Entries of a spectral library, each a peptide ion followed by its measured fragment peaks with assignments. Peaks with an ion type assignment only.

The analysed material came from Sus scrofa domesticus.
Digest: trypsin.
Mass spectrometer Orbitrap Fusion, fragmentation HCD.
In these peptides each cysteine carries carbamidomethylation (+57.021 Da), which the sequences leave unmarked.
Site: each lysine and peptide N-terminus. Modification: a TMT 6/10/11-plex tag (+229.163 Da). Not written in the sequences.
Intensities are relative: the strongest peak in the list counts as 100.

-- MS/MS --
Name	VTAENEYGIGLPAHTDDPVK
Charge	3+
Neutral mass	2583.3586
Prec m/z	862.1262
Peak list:
(572.396,100) (y3)
(230.170,43) (tag ion)
(376.275,37) (y1)
(873.449,35) (b6)
(1093.532,33) (b8)
(110.071,29) (immonium H)
(903.495,21) (y6)
(136.076,19) (immonium Y)
(1263.637,18) (b10)
(1208.638,15) (y9)
(744.407,14) (b5)
(630.365,14) (b4)
(687.423,14) (y4)
(604.826,14) (y9++)
(511.776,14) (y7-H2O++)
(637.255,12) (int. PAHTDD)
(802.449,12) (y5)
(329.238,12) (b1)
(1036.509,11) (b7)
(520.781,10) (y7++)
(1206.613,8) (b9)
(301.243,8) (a1)
(501.322,7) (b3)
(306.156,7) (int. PAH)
(595.819,7) (y9-H2O++)
(1376.721,7) (b11)
(1040.552,7) (y7)
(430.286,6) (b2)
(469.167,6) (int. HTDD)
(845.453,6) (a6)
(475.343,6) (y2)
(473.328,6) (a3)
(239.113,5) (int. HT)
Confidence in the match: firm, 99%

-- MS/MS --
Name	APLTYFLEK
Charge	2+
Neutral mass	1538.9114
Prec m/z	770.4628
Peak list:
(230.170,100) (tag ion)
(301.207,67) (b1)
(273.212,47) (a1)
(1239.716,31) (y8)
(376.275,30) (y1)
(618.402,23) (y3)
(765.470,20) (y4)
(505.318,18) (y2)
(928.532,17) (y5)
(1029.579,16) (y6)
(612.391,14) (b4)
(183.149,11) (int. PL-CO)
(922.521,11) (b6)
(511.344,11) (b3)
(775.454,10) (b5)
(312.192,10) (int. PLT)
(211.144,8) (int. PL)
(294.181,7) (int. PLT-H2O)
(398.259,6) (b2)
(747.460,5) (y4-H2O)
(1035.606,5) (b7)
(483.349,5) (a3)
(475.255,5) (int. PLTY)
(894.527,5) (a6)
(1164.646,4) (b8)
(120.081,4) (immonium F)
(622.323,3) (int. PLTYF)
Confidence in the match: firm, 99%

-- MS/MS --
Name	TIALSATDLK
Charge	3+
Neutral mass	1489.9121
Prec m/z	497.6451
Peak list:
(515.338,100) (b3)
(376.275,78) (y1)
(489.359,62) (y2)
(444.301,44) (b2)
(628.422,42) (b4)
(697.443,33) (b5-H2O)
(604.386,29) (y3)
(230.170,29) (tag ion)
(715.453,24) (b5)
(331.217,21) (b1)
(705.433,13) (y4)
(416.306,8) (a2)
(487.344,7) (a3)
(201.123,7) (int. LS)
(600.427,6) (a4)
(217.081,5) (int. TD)
(1002.564,5) (b8)
(768.480,4) (b6-H2O)
(786.491,4) (b6)
(183.112,4) (int. LS-H2O)
(159.076,4) (int. SA)
(586.374,3) (y3-H2O)
(303.222,3) (a1)
(199.071,3) (int. TD-H2O)
(845.490,3) (y6-H2O)
(189.087,3) (int. TD-CO)
(758.461,3) (y5-H2O)
(426.291,3) (b2-H2O)
Confidence in the match: firm, 99%

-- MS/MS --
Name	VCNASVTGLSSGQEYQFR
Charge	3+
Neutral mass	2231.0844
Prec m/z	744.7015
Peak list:
(761.380,100) (b5)
(1101.493,60) (y9)
(230.170,59) (tag ion)
(674.348,50) (b4)
(927.429,50) (y7)
(1018.516,50) (b8)
(1014.462,46) (y8)
(603.312,44) (b3)
(860.447,39) (b6)
(175.119,38) (y1)
(613.307,35) (y4)
(742.351,28) (y5)
(329.238,24) (b1)
(372.189,23) (int. NASV)
(961.497,20) (b7)
(322.187,18) (y2)
(489.269,18) (b2)
(870.409,18) (y6)
(1271.600,16) (y11)
Confidence in the match: firm, 99%

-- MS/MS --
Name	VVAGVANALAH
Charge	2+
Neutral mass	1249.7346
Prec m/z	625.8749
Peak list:
(156.076,100) (y1)
(230.170,70) (tag ion)
(110.071,53) (immonium H)
(655.435,48) (b5)
(911.553,42) (b8)
(556.366,38) (b4)
(227.114,37) (y2)
(840.515,35) (b7)
(726.472,31) (b6)
(329.239,20) (b1)
(209.103,16) (y2-H2O)
(428.307,14) (b2)
(499.344,13) (b3)
(1024.637,11) (b9)
(186.087,9) (int. AN)
(301.244,8) (a1)
(1095.672,7) (b10)
Confidence in the match: firm, 99%